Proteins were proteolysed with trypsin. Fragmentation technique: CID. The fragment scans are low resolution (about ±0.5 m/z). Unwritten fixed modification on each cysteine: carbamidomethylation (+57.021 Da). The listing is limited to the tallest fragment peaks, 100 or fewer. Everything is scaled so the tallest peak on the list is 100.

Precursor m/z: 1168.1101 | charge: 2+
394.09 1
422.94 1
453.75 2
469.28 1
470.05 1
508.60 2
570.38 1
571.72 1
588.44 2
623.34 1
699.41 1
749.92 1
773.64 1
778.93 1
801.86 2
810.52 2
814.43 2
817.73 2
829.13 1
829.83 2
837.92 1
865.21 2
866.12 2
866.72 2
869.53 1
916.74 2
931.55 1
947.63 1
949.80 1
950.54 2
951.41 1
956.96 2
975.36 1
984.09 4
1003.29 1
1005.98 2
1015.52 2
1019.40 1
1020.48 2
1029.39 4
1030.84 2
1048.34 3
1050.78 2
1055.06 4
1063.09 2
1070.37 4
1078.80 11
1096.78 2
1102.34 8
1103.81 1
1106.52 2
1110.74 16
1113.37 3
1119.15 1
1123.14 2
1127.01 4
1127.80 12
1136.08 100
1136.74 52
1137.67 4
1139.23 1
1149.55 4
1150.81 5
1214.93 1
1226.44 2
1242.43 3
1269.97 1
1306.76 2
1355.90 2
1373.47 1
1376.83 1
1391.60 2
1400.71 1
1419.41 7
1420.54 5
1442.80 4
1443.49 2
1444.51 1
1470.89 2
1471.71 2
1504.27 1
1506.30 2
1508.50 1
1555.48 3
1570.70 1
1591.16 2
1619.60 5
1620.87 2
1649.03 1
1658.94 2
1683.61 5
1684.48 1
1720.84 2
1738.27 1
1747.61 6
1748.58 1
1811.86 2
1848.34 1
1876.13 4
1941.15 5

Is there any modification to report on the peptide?
Yes (oxidation on M6).

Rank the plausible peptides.
1. DQIIQM(ox)FREELSLQQEIAK, firm

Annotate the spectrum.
{"y18 2+": 1110.74, "b11": 1419.41, "b14": 1747.61, "b13": 1619.60, "b11 13C": 1420.54, "y9": 1029.39, "b8": 1048.34, "y12": 1443.49, "y12 13C": 1444.51, "b14 13C": 1748.58}

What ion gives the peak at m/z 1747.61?
That peak, m/z 1747.61, is b14: the first 14 residues (DQIIQMFREELSLQ), charge 1+.